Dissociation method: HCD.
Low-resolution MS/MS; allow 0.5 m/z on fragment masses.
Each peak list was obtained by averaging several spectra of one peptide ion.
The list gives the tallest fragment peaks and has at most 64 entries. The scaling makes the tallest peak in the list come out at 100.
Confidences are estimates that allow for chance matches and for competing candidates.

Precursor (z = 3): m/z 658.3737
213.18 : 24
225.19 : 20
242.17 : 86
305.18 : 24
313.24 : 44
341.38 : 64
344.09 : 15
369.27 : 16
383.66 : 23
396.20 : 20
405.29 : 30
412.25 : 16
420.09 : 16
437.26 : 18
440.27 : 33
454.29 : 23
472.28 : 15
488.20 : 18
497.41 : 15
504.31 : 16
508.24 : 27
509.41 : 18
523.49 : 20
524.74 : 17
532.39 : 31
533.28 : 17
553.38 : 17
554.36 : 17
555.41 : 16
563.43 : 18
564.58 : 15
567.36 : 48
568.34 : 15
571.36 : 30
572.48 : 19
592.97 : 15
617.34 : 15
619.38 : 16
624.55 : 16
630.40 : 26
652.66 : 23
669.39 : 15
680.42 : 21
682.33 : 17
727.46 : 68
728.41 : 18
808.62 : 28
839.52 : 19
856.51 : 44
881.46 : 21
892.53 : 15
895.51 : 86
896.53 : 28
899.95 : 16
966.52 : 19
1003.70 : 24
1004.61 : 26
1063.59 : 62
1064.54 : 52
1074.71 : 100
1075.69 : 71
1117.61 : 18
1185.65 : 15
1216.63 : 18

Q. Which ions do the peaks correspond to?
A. b(3) = 242.17 | y(8) = 895.51 | b(4) = 341.38 | y(10) = 1063.59 | y(10) iso1 = 1064.54 | y(5) = 567.36 | a(4) = 313.24 | b(5) = 440.27 | y(10) 2+ = 532.39 | y(7) or y(16)-NH3 2+ = 808.62 | y(8) iso1 = 896.53 | y(3) = 305.18 | y(6) = 680.42 | y(10)-H2O 2+ = 523.49 | y(9) = 966.52 | b(6) = 553.38 | b(11) 2+ = 504.31 | b(10)-H2O = 892.53 | y(5) iso1 = 568.34

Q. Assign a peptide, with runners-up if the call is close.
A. GLAVVLVGSNPASQIYVASK - firm, 99%